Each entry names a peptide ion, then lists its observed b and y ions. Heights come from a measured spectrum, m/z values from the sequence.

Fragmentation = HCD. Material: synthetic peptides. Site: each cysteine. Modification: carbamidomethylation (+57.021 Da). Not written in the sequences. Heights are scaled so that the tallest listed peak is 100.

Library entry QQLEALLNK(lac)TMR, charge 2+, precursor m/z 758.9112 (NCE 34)
BEGIN PEAKS
175.119 41 = y1
257.124 25 = b2
306.159 8 = y2
370.208 8 = b3
407.207 14 = y3
607.323 12 = y4
721.366 59 = y5
834.450 86 = y6
947.534 84 = y7
1018.571 88 = y8
1147.614 77 = y9
1260.698 100 = y10
1388.757 7 = y11
END PEAKS

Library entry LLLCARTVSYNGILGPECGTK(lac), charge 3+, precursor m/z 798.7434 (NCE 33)
BEGIN PEAKS
219.134 100 = y1
227.175 23 = b2
320.182 57 = y2
377.203 45 = y3
END PEAKS

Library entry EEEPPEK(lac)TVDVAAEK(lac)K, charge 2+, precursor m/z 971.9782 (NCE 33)
BEGIN PEAKS
147.113 7 = y1
259.092 6 = b2
347.229 22 = y2
476.271 5 = y3
547.309 9 = y4
618.346 13 = y5
717.414 10 = y6
729.888 15 = y12²⁺
778.414 100 = y13²⁺
832.441 8 = y7
911.399 3 = b7
931.509 8 = y8
1032.557 17 = y9
1232.673 8 = y10
1361.716 4 = y11
1458.769 12 = y12
1555.821 7 = y13
END PEAKS

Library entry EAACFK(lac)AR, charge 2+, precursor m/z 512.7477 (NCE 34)
BEGIN PEAKS
175.119 44 = y1
201.087 19 = b2
246.156 27 = y2
272.124 3 = b3
297.174 2 = y4²⁺
446.272 54 = y3
593.341 100 = y4
895.445 3 = y7
END PEAKS